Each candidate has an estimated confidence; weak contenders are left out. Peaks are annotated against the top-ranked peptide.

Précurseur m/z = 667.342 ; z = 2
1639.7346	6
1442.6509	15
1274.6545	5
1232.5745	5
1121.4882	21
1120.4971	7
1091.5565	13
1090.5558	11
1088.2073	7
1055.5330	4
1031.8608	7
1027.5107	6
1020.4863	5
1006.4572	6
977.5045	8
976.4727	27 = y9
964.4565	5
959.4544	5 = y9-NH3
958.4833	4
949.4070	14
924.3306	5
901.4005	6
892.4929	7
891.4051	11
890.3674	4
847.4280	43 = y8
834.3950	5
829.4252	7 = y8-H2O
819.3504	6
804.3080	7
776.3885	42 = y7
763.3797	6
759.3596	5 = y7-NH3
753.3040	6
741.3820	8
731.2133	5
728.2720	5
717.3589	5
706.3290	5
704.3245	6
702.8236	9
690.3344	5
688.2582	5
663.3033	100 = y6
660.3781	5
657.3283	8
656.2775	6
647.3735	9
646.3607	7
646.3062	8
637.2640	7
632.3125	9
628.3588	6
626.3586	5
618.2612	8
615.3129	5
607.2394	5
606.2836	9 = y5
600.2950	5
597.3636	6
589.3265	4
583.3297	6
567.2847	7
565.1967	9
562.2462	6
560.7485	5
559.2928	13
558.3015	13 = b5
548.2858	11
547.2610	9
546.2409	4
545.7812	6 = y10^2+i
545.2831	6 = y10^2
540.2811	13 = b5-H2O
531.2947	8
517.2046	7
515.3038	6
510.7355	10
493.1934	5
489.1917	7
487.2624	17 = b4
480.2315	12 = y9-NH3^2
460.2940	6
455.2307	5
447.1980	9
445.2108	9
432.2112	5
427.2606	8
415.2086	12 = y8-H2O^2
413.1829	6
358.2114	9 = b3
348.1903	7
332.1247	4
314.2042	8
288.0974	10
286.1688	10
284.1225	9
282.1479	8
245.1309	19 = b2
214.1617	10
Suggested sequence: MLIEAIGTDSQR
Assignment confidence: confident, 99%
Monoisotopic mass: 1332.6708 Da | Backbone bonds with an ion: 6 of 11 | From protein: Alpha-L-arabinofuranosidase (CHGG_03608, Q2H846) | Observed mass: 1332.669 Da | Specificity: one end was not made by the enzyme | Order not shown by the fragments: M1-L2, T8-R12

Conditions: Sample origin: Chaetomium globosum. Activity-based probe pull-down of xylanases from the secretome of Chaetomium globosum grown on arabinoxylan. Biotinylated probe 3-Bio was compared with a DMSO control to find arabinoxylan-specific xylanases by streptavidin enrichment and LC-MS/MS. Sample conditions: material: secretome; medium: Mandels medium with 10 g/L arabinoxylan; extract: streptavidin bead pull-down, tryptic digest. Proteolytic enzyme: trypsin. Measurements were performed with timsTOF HT as the instrument.